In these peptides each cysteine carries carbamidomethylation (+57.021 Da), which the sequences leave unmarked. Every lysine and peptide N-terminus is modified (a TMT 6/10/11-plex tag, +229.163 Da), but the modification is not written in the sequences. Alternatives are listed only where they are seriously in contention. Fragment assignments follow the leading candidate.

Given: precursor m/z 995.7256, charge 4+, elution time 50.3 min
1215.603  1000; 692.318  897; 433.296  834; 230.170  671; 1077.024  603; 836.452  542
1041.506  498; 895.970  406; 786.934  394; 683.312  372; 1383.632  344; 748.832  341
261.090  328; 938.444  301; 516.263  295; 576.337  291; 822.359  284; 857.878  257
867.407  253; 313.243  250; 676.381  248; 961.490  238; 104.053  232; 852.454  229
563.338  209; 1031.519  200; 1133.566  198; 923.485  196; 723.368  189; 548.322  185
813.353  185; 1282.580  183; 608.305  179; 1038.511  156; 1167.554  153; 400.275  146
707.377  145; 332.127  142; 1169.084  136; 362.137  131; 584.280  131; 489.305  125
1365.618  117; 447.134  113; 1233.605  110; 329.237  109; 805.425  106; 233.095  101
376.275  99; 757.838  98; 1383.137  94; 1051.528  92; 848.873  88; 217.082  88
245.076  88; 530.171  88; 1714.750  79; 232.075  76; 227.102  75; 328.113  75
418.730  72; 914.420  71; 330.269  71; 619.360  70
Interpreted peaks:
y1: 376.275
y2: 433.296
y3: 548.322
y4: 619.360
y5: 676.381
y6: 805.425
y8: 1031.519
y8^2+: 516.263
y10: 1215.603
y10^2+: 608.305
y11^2+: 786.934
y12^2+: 852.454
y13^2+: 895.970
y14^2+: 961.490
y15^2+: 1041.506
y16^2+: 1077.024
y17^2+: 1133.566
y18^2+: 1169.084
y19^2+: 1233.605
y22^3+: 938.444
b1: 329.237
b2: 400.275
b3: 563.338
b4: 723.368
b5: 836.452
b6: 923.485
b7: 1038.511
b8: 1167.554
b9: 1282.580
b10: 1383.632
b13: 1714.750
b20^2+: 1383.137
b10-H2O: 1365.618
internal DT: 217.082
internal PE: 227.102
internal AC: 232.075
internal TM: 233.095
internal DE: 245.076
internal ME: 261.090
internal MEA: 332.127
internal TME: 362.137
internal SDED: 447.134
internal MK: 489.305
internal SMK: 576.337
internal MSMK: 707.377
M immonium: 104.053
intact tag: 230.170
Call: VAYCISDEDTMEAIACMSMKPSPEEGADGK
Probability: 99%
Mods: only the fixed ones; Theoretical neutral mass: 3978.8638 Da; Intensity explained: 76%; Bonds covered: 27 of 29; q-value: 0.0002; Order taken from the database: P21-S22, P23-E24

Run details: Source species: Oceanidesulfovibrio marinus. Experimental condition: run type: fraction series; strain: CS1; material: cells. Digestion was done with trypsin. Acquired on Q Exactive Plus with HCD.